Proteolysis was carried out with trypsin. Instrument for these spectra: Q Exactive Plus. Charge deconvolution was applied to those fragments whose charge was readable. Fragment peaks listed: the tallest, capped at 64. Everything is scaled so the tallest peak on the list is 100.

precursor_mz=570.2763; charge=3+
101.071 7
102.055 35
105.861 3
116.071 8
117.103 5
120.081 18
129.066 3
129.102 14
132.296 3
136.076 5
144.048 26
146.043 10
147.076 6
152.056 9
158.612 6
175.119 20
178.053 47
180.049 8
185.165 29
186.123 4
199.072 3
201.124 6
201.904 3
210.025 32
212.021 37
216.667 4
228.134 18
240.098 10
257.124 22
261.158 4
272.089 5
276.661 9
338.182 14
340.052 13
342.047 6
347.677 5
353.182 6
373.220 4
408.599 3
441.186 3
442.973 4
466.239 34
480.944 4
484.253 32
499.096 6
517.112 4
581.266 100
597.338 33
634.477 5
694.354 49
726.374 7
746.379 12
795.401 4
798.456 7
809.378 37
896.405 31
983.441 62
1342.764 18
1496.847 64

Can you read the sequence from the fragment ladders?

Precursor m/z = 570.2763, charge = 3+, neutral mass = 1707.807 Da.

y series, C-terminal end first, starting from the mass of water plus a proton (19.018):
y1 175.119: +156.101 = R
y2 338.182: +163.063 = Y
y3 466.239: +128.057 = Q
y4 581.266: +115.027 = D
y5 694.354: +113.088 = L/I
y6 809.378: +115.024 = D
y7 896.405: +87.027 = S
y8 983.441: +87.036 = S
Gap between the last y ion and the whole peptide (MH+): 725.37 = a gap, left open

The b-ion series, read from the N-terminus, with a start of 1.007 (one proton):
b2 228.134: +227.127 = a gap consistent with A + R, or L/I + N, or Q + V
b4 484.253: +256.119 = possibly Q + Q
b5 597.338: +113.085 = L/I
b6 726.374: +129.036 = E

That gives <227.127><256.119>LESSDLDQYR; these steps do not settle the rest. I and L are not distinguished.

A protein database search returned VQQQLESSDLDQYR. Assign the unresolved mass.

227.127 Da is VQ, whose residues add up to 227.127.
256.119 Da is QQ, whose residues add up to 256.117.
The whole peptide comes to 1707.806 Da, against 1707.807 measured.

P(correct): 0.99
Fragment assignments:
ion	m/z
immonium Q	101.07
immonium E	102.06
immonium Y	136.08
y1	175.12
b2	228.13
int QQ	257.12
y2	338.18
y5^2+	347.68
y3	466.24
b4	484.25
y4	581.27
b5	597.34
y5	694.35
b6	726.37
b7-H2O	795.40
y6	809.38
y7	896.41
y8	983.44